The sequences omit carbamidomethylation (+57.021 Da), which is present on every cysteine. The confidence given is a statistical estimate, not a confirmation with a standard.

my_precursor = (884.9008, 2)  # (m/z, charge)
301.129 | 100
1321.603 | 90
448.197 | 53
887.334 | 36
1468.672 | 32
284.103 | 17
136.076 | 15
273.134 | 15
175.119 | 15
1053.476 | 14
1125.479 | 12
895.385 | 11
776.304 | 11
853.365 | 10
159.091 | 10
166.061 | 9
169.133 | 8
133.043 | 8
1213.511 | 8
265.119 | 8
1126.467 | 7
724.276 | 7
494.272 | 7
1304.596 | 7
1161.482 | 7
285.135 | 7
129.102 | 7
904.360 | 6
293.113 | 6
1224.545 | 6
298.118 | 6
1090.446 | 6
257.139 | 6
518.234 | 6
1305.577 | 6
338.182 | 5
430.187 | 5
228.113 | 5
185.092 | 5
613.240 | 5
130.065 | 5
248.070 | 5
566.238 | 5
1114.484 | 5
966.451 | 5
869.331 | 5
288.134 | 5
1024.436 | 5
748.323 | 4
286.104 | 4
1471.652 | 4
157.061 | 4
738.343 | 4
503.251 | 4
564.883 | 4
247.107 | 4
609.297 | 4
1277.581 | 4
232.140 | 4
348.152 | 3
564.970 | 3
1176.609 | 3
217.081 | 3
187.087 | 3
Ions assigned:
136.076,imm Y
175.119,y1
257.139,int(HF-28)
273.134,a2
285.135,int(HF)
301.129,b2
430.187,b3-18
448.197,b3
518.234,y4
748.323,y6
895.385,y7
1024.436,y8
1125.479,y9
1224.545,y10
1321.603,y11
1468.672,y12
Top hit: YHFPVTEFTENNDR (confidence 99%)
PTMs: none | Chemical formula: C79H109N21O26 | Calculated monoisotopic mass: 1767.7853 Da | Error: +1.0 ppm | Bond coverage: 9 of 13 | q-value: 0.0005 | Neutral mass: 1767.787 Da

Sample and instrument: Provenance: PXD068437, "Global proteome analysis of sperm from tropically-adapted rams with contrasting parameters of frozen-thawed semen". This sample is of Ovis aries origin. The sample: strain: hair sheep. Protease for the digest: trypsin. These spectra were measured on Q Exactive Plus.